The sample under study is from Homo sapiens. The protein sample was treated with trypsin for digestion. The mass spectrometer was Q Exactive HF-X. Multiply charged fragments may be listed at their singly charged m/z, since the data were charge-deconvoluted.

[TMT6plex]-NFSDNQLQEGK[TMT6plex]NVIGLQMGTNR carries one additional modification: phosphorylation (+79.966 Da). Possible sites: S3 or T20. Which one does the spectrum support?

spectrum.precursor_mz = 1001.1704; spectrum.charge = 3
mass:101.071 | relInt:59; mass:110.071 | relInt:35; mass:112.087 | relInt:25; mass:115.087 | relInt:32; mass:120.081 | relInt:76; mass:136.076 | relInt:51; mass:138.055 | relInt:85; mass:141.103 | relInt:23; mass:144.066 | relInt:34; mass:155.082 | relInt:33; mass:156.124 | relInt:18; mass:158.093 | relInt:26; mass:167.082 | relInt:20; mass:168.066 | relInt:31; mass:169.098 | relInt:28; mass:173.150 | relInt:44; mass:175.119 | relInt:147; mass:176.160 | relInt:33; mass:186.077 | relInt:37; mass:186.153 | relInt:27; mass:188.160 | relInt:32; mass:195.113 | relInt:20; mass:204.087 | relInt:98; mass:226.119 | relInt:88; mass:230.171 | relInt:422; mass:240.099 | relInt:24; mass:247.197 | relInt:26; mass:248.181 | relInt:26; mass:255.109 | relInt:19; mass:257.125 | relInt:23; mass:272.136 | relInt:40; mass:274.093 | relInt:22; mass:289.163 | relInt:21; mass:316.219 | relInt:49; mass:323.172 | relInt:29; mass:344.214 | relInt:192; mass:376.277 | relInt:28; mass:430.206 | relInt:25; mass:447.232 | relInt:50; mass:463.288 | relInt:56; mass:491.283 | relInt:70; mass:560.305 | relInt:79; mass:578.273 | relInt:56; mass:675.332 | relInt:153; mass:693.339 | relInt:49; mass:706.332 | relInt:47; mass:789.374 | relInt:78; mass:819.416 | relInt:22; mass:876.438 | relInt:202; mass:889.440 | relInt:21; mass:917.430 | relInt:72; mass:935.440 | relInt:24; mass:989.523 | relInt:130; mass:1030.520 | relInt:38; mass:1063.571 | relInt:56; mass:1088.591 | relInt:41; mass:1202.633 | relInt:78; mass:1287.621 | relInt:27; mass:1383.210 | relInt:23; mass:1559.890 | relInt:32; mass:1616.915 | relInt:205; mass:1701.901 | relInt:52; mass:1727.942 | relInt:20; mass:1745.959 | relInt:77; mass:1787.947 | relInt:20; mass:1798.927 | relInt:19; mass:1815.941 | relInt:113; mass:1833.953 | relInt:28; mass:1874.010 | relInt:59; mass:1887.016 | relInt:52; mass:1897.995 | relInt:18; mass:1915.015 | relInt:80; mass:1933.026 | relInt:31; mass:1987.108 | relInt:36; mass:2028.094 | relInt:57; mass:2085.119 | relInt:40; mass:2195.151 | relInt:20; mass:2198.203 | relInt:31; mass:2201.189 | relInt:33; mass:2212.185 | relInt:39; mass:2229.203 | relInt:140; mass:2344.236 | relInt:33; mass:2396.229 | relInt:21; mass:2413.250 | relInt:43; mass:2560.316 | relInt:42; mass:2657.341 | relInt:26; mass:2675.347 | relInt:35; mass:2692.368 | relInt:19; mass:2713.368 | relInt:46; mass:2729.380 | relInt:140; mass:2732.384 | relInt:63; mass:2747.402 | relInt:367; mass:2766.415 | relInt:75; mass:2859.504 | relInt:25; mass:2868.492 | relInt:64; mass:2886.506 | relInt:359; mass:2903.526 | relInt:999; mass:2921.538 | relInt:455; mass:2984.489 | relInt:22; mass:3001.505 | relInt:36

Site = S3; peptide = [TMT6plex]-NFS[Phospho]DNQLQEGK[TMT6plex]NVIGLQMGTNR. The observation of y8 at 876.438, y13 at 1616.915 and y18 at 2229.203 is consistent with S3 and inconsistent with T20.

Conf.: 99%
Annotated peaks: 175.12 [y1], 289.16 [y2], 447.23 [y4], 578.27 [y5], 706.33 [y6], 819.42 [y7], 876.44 [y8], 989.52 [y9], 1088.59 [y10], 1202.63 [y11], 1559.89 [y12], 1616.92 [y13], 1745.96 [y14], 1874.01 [y15], 1987.11 [y16], 2229.20 [y18], 2344.24 [y19], 344.21 [b1], 491.28 [b2], 2713.37 [b20], 158.09 [y1-17], 272.14 [y2-17], 430.21 [y4-17], 1727.94 [y14-18], 2212.19 [y18-17], 2413.25 [y20-98], 2560.32 [y21-98], 560.31 [b3-98], 675.33 [b4-98], 789.37 [b5-98], 917.43 [b6-98], 1030.52 [b7-98], 1287.62 [b9-98], 1701.90 [b11-98], 1815.94 [b12-98], 1915.02 [b13-98], 2028.09 [b14-98], 2085.12 [b15-98], 2198.20 [b16-98], 316.22 [a1], 463.29 [a2], 3001.51 [precursor], 101.07 [Imm-Q], 112.09 [Imm-R-17], 120.08 [Imm-F], 230.17 [tag ion]